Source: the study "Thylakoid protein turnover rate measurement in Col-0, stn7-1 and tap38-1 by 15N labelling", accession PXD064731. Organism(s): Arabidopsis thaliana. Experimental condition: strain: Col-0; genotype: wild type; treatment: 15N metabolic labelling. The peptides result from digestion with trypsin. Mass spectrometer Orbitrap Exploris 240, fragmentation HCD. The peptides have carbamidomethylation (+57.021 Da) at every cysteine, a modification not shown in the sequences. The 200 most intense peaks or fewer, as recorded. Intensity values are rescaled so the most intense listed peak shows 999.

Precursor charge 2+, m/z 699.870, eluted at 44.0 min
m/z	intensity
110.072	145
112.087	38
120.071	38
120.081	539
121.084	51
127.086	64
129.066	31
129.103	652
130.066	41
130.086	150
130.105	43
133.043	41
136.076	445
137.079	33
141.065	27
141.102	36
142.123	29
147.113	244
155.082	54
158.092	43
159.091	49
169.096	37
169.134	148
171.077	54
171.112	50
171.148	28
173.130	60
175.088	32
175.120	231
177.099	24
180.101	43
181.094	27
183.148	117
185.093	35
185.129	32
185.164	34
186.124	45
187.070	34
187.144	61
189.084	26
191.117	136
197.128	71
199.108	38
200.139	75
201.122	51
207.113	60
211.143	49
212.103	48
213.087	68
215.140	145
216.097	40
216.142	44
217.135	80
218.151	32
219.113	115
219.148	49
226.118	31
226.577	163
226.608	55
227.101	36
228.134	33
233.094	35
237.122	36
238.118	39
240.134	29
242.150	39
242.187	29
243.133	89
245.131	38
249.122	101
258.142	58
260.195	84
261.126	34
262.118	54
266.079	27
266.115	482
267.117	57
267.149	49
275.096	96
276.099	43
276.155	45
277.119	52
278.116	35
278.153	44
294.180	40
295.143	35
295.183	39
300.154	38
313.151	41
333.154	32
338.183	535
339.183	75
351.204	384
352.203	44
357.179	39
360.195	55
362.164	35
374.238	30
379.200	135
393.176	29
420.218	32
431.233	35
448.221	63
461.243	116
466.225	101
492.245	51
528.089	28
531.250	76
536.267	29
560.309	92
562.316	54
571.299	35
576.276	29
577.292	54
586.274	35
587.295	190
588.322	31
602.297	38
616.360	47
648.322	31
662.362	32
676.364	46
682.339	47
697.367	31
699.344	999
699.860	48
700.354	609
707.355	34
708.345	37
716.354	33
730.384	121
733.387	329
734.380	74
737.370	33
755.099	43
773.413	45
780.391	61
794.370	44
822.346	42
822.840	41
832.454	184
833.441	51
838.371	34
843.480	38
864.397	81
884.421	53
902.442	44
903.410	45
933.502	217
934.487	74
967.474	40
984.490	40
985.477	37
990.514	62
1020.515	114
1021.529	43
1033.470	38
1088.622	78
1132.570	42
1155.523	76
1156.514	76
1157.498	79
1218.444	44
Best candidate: (-17.03)-QGPLSTVGNSTNIK, probability 99%
Monoisotopic mass: 1397.7151 Da; Intensity explained: 24%; Measured neutral mass: 1397.725 Da
Assigned peaks:
147.113 y1
260.195 y2
374.238 y3
562.316 y5
676.364 y6
733.387 y7
832.454 y8
933.502 y9
266.115 b3
379.200 b4
466.225 b5
129.103 y1-H2O
130.086 y1-NH3
242.187 y2-H2O
716.354 y7-NH3
448.221 b5-H2O
141.065 a2
238.118 a3
351.204 a4
130.105 y1-H2O iso1
267.117 b3 iso1